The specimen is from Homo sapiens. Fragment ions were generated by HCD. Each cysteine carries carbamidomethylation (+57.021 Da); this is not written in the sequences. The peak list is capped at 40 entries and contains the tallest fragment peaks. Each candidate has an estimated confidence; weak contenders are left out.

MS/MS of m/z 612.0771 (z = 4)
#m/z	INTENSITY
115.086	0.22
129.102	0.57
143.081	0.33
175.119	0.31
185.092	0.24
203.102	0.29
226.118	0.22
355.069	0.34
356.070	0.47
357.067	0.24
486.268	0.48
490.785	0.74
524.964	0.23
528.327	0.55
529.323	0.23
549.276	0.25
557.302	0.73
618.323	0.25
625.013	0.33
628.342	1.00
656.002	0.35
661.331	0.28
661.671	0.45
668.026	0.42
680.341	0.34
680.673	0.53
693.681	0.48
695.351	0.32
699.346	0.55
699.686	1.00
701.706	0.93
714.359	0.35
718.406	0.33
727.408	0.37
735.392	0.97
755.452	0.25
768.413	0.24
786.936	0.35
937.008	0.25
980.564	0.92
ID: AAVTTETAQHAQGAKPQVQPQKR
Conf.: 0.99
Source protein: Ferrochelatase, mitochondrial (FECH, P22830); Taxon: Homo sapiens; Measured neutral mass: 2444.279 Da
Peak identities:
a2 115.086
b2 143.081
y1 175.119
internal-TT-18 185.092
internal-TT 203.102
internal-PQ 226.118
y8(2+) 490.785
y14(3+) 524.964
y4 528.327
y17(3+) 625.013
y18(3+) 668.026
y19(3+) 701.706
y13(2+) 718.406
y20(3+) 735.392
y6 755.452
y21(3+) 768.413
y14(2+) 786.936
y17(2+) 937.008
y8 980.564